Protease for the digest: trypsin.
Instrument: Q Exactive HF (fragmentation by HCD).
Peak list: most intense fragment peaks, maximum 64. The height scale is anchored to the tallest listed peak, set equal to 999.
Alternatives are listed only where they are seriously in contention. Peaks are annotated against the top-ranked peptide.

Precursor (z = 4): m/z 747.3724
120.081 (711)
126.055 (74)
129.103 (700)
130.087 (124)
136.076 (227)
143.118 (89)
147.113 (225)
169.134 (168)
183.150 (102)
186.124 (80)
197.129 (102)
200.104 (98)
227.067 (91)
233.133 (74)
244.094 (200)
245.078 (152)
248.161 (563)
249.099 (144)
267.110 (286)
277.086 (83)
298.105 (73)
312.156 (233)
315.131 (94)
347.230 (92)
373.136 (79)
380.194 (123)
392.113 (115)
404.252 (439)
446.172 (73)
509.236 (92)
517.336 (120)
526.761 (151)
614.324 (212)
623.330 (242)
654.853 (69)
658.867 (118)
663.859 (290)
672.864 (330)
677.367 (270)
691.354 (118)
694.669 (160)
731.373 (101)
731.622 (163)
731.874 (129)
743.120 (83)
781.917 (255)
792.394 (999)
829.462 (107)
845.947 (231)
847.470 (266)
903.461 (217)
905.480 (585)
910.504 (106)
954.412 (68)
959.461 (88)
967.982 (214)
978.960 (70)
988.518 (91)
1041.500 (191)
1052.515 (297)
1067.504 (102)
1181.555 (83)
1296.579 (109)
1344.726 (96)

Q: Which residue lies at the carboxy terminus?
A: K, that is, lysine.

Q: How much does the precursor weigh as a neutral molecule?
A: A neutral mass of 2985.460 Da follows from (m/z − 1.00728) × 4.

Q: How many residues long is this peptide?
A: Length: 26 residues.

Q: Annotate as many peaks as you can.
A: y1 +K (147.113), y2 +T (248.161), y3 +V (347.230), y4 +G (404.252), y5 +I (517.336), y6 +C(cam) (677.367), y7 +D (792.394), y8 +I (905.480), y9 +M(ox) (1052.515), y9 2+ (526.761), y10 +E (1181.555), y11 +D (1296.579), b2 +EH (267.110), b3 +L (380.194), b4 +E (509.236), b7 +KPI (847.470), b11 2+ (623.330), b12 +V (1344.726), b12 2+ (672.864), b14 2+ +FA (781.917), b15 2+ +Q (845.947), b16 2+ +D (903.461), b17 2+ +E (967.982), b18 2+ +M(ox) (1041.500), b18 3+ (694.669), y1-H2O (129.103), y1-NH3 (130.087), y9-CH4SO (988.518), b2-H2O (249.099), b7-H2O (829.462), b11-H2O 2+ (614.324), b12-H2O 2+ (663.859), b17-NH3 2+ (959.461), precursor-CH4SO 4+ (731.373), precursor-NH3 4+ (743.120), PV-CO internal (169.134), PV internal (197.129), AQ internal (200.104), DE-H2O internal (227.067), QD internal (244.094), DE internal (245.078), EM(ox) internal (277.086), PVD internal (312.156), AQD internal (315.131), QDE internal (373.136), DEM(ox) internal (392.113), DC(cam)IG internal (446.172), Imm-F (120.081), precursor-CH4SO 4+ M+1 (731.622), precursor-CH4SO 4+ M+2 (731.874)

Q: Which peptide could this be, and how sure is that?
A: EHLEKPIPVDSVFAQDEM(ox)IDC(cam)IGVTK, probability 99%

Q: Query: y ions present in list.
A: y1, y2, y3, y4, y5, y6, y7, y8, y9, y10 and y11.

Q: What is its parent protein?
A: Ribosomal protein L3 (RpL3, Q5UAT8), residues 199 to 224.